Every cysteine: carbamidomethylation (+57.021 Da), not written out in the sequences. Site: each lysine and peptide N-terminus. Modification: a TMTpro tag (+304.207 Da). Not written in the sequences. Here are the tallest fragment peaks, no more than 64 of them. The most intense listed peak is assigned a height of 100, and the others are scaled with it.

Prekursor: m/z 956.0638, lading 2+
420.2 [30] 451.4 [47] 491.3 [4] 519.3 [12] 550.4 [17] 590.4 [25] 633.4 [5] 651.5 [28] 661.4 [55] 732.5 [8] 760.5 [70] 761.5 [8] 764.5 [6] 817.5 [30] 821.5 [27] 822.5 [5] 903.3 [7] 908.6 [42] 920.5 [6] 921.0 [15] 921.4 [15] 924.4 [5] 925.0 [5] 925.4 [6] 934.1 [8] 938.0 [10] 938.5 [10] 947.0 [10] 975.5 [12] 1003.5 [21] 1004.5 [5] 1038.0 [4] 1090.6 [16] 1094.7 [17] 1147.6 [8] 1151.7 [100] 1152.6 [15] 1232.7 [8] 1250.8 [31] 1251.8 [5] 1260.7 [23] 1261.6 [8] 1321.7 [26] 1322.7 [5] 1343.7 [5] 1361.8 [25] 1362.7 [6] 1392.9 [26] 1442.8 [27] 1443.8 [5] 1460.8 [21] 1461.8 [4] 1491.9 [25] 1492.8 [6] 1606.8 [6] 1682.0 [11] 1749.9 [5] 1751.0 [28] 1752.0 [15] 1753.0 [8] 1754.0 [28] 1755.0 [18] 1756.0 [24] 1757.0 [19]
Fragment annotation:
  451.4 y1
  550.4 y2
  651.5 y3
  764.5 y4
  821.5 y5
  908.6 y6
  1094.7 y7
  1151.7 y8
  1250.8 y9
  1321.7 y10
  1392.9 y11
  1491.9 y12
  420.2 b1
  519.3 b2
  590.4 b3
  661.4 b4
  760.5 b5
  817.5 b6
  1003.5 b7
  1090.6 b8
  1147.6 b9
  1260.7 b10
  1361.8 b11
  1460.8 b12
  1343.7 b11-H2O
  1442.8 b12-H2O
  491.3 a2
  732.5 a5
  947.0 parent-H2O++
  761.5 b5 13C
  822.5 y5 13C
  1004.5 b7 13C
  1152.6 y8 13C
  1251.8 y9 13C
  1261.6 b10 13C
  1322.7 y10 13C
  1362.7 b11 13C
  1461.8 b12 13C
  1492.8 y12 13C
Possible identities:
- DVAAVGWSGLTVK (99%)
Modifications: only the fixed ones; Monoisotopic mass: 1910.1122 Da; Error: +0.4 ppm; Share of listed intensity explained: 75%; Bond coverage: 12 of 12; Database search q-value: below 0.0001; From protein: serine-type D-Ala-D-Ala carboxypeptidase (KY5_3489c, A0A291QAI1); Protein positions: 920-932; Protein's organism: Streptomyces formicae; Measured neutral mass: 1910.113 Da

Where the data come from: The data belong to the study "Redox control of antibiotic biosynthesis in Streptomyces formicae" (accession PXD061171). Species: Streptomyces formicae. Experimental condition: material: whole-cell biomass; medium: SFM agar; time: 5 days growth. The sample was digested using trypsin. Mass spectrometer Orbitrap Eclipse, fragmentation CID. Fragment tolerance: 0.5 m/z.